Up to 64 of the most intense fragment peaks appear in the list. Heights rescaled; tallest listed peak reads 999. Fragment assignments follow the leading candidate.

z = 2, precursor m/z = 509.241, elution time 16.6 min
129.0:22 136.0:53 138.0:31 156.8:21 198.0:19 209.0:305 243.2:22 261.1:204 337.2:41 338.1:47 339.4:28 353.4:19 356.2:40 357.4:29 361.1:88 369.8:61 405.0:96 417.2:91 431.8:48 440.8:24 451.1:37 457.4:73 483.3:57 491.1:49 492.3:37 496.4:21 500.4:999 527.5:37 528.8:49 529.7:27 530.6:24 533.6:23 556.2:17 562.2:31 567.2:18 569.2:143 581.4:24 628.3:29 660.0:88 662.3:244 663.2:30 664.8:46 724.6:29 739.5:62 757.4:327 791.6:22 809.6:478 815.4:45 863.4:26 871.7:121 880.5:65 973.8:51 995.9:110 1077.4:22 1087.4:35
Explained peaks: 261.1: y2 +NK, 662.3: y6, 809.6: y7 +F, 880.5: y8 +A, 440.8: y8++, 209.0: b2 +HA, 356.2: b3 +F, 457.4: b4 +T, 628.3: b6 +GN, 757.4: b7 +E, 243.2: y2-H2O, 863.4: y8-NH3, 338.1: b3-H2O, 496.4: b5-H2O, 739.5: b7-H2O, 500.4: parent-H2O++, 663.2: y6 iso1
Best hit: HAFTGNENK, probability 99%
PTMs: none | Elemental formula: C43H64N14O15 | Share of listed intensity explained: 63% | From protein: Redox complex linked to DsrAB, iron-sulfur binding subunit (dsrO, A0A975GJN4) | Protein's organism: Desulfonema limicola | Observed mass: 1016.467 Da | Order taken from the database: G5-N6, N8-K9

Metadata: Organism(s): Desulfonema limicola str. Jadebusen. Proteogenomic study of substrate-dependent catabolic and regulatory networks in the sulfate-reducing family Desulfobacteraceae. This dataset covers shotgun proteomes (soluble fraction) of Desulfonema limicola grown anaerobically with different organic substrates, here butyrate and a fatty acid mix, in biological replicates. Conditions of this sample: strain: Jadebusen; material: cells; extract: whole-cell urea/thiourea lysate, tryptic in-solution digest (shotgun). Digestion enzyme: trypsin. Spectrometer: Bruker Daltonics amaZon series. Fragment tolerance: 0.5 m/z.